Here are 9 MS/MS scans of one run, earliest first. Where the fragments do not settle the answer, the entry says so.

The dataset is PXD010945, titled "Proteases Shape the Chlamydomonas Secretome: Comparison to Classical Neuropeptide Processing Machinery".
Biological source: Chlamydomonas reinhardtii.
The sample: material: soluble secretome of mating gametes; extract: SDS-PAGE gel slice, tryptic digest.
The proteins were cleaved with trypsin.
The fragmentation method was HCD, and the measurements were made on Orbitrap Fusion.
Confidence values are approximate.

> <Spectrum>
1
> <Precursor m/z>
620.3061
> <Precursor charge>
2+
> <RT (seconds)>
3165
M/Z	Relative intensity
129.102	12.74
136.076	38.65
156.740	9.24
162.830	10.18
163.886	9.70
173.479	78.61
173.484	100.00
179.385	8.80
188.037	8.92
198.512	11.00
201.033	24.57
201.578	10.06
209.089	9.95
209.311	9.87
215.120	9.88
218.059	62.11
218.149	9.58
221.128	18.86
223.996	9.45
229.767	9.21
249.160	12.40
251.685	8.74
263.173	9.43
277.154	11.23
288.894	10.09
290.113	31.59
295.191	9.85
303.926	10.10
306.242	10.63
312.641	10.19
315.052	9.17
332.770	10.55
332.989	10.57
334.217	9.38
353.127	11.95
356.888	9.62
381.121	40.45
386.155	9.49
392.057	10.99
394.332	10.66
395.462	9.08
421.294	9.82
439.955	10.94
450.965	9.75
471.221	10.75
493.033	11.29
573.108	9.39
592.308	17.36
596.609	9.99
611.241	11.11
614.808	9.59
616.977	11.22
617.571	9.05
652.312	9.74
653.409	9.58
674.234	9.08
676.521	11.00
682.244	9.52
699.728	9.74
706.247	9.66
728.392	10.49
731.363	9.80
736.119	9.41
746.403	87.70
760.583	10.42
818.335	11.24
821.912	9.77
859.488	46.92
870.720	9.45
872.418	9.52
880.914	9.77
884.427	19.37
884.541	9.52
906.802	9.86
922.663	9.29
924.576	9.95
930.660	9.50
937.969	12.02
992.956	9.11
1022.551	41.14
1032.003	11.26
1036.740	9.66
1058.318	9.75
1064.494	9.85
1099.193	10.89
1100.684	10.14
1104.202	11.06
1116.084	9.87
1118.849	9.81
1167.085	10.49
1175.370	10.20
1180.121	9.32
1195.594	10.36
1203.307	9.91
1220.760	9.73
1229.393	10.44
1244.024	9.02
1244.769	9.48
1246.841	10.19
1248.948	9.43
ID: GC[Carbamidomethyl]YIGQETLAK, 90%
Mods: carbamidomethylation on C2 | Precursor mass error: +0.9 ppm | Protein's organism: Chlamydomonas reinhardtii
Labelled peaks: 129.102: y1-18, 136.076: Imm-Y, 218.059: b2, 218.149: y2, 353.127: a3, 381.121: b3, 728.392: y7-18, 746.403: y7, 859.488: y8, 1022.551: y9

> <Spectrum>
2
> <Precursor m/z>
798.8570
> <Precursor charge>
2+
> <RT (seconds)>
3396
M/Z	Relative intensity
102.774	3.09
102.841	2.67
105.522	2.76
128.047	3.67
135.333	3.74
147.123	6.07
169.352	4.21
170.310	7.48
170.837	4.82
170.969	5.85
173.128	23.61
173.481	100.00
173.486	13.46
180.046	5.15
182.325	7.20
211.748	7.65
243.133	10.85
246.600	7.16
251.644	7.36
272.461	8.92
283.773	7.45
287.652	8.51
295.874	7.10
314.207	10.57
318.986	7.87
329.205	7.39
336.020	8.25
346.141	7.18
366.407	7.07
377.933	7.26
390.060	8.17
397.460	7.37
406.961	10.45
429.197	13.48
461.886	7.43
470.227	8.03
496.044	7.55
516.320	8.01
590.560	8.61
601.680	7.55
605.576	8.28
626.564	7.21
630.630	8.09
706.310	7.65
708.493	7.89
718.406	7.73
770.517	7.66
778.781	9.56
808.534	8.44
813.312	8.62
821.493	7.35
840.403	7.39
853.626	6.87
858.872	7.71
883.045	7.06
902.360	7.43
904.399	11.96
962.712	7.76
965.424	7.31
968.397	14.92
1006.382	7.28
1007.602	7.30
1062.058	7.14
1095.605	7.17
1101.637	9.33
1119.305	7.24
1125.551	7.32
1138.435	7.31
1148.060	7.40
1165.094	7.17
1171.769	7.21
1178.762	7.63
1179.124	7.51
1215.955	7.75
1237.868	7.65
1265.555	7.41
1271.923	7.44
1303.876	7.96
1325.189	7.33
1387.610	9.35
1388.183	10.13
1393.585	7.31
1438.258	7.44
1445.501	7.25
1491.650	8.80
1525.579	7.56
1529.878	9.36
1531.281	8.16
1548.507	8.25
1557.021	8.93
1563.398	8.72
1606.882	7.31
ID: SIIEADPNMANM[Oxidation]M[Oxidation]K, 25%; or SIIEADPNM[Oxidation]ANM[Oxidation]MK, 15%; or SIIEADPNM[Oxidation]ANMM[Oxidation]K, 15%
The fragments leave the site open.
Labelled peaks (first sequence): 173.128: a2, 314.207: b3, 840.403: b8, 904.399: y8-64, 968.397: y8, 1491.650: y13-18

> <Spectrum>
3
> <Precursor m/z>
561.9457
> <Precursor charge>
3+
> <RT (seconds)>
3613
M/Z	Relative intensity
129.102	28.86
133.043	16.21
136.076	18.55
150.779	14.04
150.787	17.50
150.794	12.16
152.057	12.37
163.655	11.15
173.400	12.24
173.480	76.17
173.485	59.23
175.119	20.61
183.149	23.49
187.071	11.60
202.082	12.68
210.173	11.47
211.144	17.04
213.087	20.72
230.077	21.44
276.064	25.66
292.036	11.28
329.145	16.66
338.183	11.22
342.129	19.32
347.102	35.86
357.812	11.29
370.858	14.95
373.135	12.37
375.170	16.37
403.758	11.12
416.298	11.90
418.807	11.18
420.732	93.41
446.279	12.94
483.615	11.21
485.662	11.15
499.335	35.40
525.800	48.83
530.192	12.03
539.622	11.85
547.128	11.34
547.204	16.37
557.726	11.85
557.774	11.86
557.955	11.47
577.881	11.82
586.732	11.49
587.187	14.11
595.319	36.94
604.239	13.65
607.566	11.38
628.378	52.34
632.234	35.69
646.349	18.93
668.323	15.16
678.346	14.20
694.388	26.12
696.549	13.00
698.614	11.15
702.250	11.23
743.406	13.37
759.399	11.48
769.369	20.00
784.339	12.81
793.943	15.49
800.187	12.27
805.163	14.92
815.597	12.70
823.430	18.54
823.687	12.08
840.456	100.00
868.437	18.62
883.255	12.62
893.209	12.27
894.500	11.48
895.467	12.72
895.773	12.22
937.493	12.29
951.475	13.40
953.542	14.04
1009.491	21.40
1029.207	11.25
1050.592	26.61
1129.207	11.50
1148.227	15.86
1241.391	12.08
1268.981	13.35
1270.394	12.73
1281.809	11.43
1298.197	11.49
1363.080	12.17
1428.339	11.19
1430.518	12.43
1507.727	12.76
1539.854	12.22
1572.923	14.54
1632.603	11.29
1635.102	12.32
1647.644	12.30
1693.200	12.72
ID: NDVGALVM[Oxidation]VTGGHNAGR, 90%
Mods: oxidation on M8 | Precursor mass error: -0.3 ppm | Protein's organism: Chlamydomonas reinhardtii
Labelled peaks: 175.119: y1, 202.082: a2, 230.077: b2, 329.145: b3, 557.774: y11^2, 646.349: y14-64^2, 668.323: y7, 678.346: y14^2, 769.369: y8, 868.437: y9, 951.475: y10-64
Looks chimeric with: C[Carbamidomethyl]DAEGVPLPDEPVKR, charge 3, m/z 561.28; its peaks: 276.064: b2, 347.102: b3, 499.335: y4, 628.378: y5, 632.234: b6, 743.406: y6, 840.456: y7, 953.542: y8, 1050.592: y9

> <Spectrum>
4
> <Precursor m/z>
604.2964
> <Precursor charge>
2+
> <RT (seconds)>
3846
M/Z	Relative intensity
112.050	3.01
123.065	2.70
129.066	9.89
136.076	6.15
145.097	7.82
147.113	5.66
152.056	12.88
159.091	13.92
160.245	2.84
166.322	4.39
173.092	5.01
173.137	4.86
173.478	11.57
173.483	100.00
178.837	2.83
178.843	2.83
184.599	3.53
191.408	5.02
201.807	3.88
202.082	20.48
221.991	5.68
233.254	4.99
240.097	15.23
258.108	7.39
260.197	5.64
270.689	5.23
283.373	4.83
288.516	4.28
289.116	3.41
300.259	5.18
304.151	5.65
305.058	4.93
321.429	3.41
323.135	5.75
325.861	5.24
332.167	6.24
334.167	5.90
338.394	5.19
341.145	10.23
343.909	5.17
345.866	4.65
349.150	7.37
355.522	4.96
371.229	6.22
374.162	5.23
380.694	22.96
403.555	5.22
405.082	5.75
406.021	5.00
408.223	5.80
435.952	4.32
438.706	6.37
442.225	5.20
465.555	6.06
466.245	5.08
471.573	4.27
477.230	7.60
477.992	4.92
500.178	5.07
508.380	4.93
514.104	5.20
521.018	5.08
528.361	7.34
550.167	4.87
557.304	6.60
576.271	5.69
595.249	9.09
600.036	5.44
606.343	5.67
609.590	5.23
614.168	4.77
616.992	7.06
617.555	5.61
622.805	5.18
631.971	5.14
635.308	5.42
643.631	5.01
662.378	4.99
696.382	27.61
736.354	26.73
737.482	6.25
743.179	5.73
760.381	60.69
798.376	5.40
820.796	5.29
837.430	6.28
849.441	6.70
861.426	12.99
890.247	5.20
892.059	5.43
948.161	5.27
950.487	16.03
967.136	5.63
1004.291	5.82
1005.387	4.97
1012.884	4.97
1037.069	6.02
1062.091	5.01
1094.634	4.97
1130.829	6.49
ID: EQTITMDELK, 90%
Mods: none | Precursor mass error: -1.6 ppm | Protein's organism: Chlamydomonas reinhardtii
Labelled peaks: 147.113: y1, 240.097: b2-18, 258.108: b2, 260.197: y2, 341.145: b3-18, 371.229: y3-18, 635.308: y5, 736.354: y6, 849.441: y7, 950.487: y8

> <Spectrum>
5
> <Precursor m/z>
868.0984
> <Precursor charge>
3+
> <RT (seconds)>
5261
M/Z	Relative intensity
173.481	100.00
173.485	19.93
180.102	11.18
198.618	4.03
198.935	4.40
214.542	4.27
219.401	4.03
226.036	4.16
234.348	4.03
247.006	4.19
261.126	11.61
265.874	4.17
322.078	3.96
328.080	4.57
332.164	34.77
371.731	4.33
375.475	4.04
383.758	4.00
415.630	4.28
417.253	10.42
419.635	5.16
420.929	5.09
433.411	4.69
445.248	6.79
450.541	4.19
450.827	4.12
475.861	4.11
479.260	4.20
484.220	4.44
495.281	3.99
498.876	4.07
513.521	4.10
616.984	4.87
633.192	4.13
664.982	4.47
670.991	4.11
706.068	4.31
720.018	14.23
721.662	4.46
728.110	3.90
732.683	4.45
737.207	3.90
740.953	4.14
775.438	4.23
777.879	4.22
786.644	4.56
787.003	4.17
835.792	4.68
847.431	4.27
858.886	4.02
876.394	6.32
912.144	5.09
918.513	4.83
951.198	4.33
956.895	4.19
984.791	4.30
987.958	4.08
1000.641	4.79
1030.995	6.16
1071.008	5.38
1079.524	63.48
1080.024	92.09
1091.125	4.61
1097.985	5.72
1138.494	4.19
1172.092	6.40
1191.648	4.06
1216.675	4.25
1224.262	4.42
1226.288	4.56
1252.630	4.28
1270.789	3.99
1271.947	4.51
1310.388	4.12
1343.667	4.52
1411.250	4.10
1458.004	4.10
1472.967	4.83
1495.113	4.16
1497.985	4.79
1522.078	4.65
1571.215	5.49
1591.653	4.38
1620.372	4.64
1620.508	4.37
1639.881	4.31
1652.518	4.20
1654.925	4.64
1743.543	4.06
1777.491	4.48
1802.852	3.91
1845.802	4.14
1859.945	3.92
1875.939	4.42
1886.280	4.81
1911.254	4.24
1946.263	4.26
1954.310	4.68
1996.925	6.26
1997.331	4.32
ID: IM[Oxidation]ALPPVGQEVGENENTREDIFK, 60%
Labelled peaks: 261.126: b2, 332.164: b3, 417.253: a4, 445.248: b4, 1030.995: y18^2, 1071.008: y19-17^2, 1079.524: y19^2, 1080.024: y19^2 iso1

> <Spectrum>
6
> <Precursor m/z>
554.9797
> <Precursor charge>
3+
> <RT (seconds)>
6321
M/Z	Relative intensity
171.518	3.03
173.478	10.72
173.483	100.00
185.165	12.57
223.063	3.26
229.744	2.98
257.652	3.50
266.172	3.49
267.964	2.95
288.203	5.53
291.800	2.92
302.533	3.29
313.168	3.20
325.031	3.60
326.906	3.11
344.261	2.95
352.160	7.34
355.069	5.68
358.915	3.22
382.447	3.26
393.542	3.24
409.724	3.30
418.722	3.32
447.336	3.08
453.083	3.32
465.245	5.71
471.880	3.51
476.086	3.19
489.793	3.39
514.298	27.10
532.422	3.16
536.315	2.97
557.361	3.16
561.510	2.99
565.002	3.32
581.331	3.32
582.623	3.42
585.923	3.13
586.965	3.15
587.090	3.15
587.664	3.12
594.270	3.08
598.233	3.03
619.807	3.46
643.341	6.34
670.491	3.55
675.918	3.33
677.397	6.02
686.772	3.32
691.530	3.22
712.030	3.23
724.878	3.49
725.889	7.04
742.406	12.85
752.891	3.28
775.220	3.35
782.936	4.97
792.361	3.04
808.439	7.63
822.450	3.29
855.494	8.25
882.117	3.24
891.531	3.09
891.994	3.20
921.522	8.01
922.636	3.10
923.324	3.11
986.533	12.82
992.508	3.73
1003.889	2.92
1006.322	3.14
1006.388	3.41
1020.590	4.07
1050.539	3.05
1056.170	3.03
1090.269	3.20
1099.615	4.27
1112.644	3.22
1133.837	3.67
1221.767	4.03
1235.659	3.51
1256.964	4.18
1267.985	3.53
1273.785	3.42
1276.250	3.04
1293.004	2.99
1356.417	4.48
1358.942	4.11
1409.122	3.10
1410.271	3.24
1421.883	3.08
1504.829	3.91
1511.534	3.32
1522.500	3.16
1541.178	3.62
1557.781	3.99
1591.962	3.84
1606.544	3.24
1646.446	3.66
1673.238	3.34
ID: VLDVHLMIVEPELR, 98%
Mods: none | Precursor mass error: -0.1 ppm | Protein's organism: Chlamydomonas reinhardtii
Labelled peaks: 185.165: a2, 257.652: y4^2, 288.203: y2, 313.168: y5-18^2, 352.160: int DVH, 465.245: int LDVH, 514.298: y4, 643.341: y5, 677.397: b6, 725.889: y12^2, 742.406: y6, 808.439: b7, 855.494: y7, 921.522: b8, 986.533: y8, 1020.590: b9, 1099.615: y9

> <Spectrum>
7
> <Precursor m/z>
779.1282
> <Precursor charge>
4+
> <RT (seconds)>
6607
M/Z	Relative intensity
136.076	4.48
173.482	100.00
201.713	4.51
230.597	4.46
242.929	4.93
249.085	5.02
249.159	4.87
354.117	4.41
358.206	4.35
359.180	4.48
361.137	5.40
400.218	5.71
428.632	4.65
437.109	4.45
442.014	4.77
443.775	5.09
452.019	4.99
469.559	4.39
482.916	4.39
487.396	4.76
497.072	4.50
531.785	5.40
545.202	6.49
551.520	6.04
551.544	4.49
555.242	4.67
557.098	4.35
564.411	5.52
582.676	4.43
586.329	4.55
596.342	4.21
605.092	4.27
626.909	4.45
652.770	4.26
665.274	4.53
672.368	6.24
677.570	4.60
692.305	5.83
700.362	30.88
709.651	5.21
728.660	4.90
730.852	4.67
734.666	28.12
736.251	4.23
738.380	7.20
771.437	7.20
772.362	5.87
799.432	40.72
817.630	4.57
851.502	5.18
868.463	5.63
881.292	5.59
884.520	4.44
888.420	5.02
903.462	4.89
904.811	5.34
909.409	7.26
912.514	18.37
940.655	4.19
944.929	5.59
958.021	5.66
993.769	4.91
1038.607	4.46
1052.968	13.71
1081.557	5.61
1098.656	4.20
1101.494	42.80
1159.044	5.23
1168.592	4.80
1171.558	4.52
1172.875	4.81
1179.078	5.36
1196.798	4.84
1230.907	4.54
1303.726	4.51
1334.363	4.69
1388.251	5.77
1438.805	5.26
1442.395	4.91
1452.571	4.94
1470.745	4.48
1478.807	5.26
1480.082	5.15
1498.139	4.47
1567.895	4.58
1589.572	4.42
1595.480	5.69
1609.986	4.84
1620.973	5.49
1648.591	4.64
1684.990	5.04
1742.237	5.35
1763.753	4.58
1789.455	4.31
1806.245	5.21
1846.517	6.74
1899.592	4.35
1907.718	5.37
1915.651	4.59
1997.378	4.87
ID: RDSDLLVLPTDAC[Carbamidomethyl]IFEDDQFRPYAEK, 60%
Labelled peaks: 136.076: Imm-Y, 400.218: b7^2, 545.202: int PTDAC[Carbamidomethyl], 672.368: a6, 700.362: b6, 734.666: y18^3, 771.437: a7, 772.362: y19^3, 799.432: b7, 884.520: a8, 909.409: y14^2, 912.514: b8, 944.929: y15^2, 1052.968: y17^2, 1101.494: y18^2

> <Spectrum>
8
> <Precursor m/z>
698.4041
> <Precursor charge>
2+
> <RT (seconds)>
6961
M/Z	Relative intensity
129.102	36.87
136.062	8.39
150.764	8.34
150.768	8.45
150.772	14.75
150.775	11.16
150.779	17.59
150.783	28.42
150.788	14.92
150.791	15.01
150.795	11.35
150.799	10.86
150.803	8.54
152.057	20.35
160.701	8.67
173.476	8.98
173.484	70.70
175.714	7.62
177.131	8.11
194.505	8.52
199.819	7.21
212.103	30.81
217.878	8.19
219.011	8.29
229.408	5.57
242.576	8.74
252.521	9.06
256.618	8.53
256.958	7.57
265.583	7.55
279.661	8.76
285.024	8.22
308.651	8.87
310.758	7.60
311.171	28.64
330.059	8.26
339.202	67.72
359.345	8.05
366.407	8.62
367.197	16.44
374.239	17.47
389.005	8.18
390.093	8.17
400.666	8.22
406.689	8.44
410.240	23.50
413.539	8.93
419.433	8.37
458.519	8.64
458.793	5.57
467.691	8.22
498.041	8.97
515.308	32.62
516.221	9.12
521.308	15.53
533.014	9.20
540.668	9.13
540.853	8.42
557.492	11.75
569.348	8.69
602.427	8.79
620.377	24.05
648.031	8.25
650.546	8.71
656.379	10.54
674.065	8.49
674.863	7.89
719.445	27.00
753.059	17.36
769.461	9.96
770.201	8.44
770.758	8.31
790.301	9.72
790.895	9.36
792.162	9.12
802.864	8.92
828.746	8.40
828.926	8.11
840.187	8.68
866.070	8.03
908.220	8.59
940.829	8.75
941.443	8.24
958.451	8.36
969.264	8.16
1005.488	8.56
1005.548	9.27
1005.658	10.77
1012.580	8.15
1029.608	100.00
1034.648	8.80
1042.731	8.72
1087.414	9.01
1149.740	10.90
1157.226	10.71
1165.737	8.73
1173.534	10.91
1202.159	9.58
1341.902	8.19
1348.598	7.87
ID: [Gln->pyro-Glu]-QVGVPNVVVFLNK, 90%
Mods: cyclisation to pyroglutamate on the N-terminus | Precursor mass error: +1.0 ppm | Protein's organism: Chlamydomonas reinhardtii
Labelled peaks: 129.102: y1-18, 339.202: a4, 367.197: b4, 374.239: y3, 515.308: y9^2, 521.308: y4, 620.377: y5, 719.445: y6, 1005.548: b10-17, 1012.580: y9-17, 1029.608: y9

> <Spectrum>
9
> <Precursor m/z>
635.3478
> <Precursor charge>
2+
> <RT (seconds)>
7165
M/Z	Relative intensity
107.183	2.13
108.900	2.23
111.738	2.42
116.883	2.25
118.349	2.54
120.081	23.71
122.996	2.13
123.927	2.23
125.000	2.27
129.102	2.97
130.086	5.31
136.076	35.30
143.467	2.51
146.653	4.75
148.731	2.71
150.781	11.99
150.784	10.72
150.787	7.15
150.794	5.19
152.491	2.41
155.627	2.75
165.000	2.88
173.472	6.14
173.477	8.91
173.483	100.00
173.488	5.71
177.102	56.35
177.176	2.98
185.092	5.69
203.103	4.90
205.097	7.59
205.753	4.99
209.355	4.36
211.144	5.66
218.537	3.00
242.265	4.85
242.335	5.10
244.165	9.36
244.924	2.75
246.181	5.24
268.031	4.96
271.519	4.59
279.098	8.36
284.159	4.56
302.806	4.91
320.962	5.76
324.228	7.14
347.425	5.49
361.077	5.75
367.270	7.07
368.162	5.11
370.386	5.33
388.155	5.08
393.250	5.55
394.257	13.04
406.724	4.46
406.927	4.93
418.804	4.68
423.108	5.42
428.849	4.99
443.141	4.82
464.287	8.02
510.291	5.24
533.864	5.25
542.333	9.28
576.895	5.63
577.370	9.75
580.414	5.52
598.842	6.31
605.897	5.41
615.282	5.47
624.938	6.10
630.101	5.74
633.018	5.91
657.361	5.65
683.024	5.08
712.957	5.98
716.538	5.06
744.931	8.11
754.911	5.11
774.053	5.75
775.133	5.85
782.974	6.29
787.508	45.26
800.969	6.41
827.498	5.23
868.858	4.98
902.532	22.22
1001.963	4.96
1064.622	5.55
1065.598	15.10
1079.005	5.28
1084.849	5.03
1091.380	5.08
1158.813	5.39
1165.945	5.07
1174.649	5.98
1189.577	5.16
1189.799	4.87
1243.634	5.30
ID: GFYDPLLAFVK, 99%
Mods: none | Precursor mass error: +0.4 ppm | Protein's organism: Chlamydomonas reinhardtii
Labelled peaks: 120.081: Imm-F, 129.102: y1-18, 130.086: y1-17, 136.076: Imm-Y, 177.102: a2, 205.097: b2, 246.181: y2, 324.228: int PLL, 368.162: b3, 393.250: y3, 394.257: y7^2, 464.287: y4, 542.333: int PLLAF, 577.370: y5, 787.508: y7, 902.532: y8, 1065.598: y9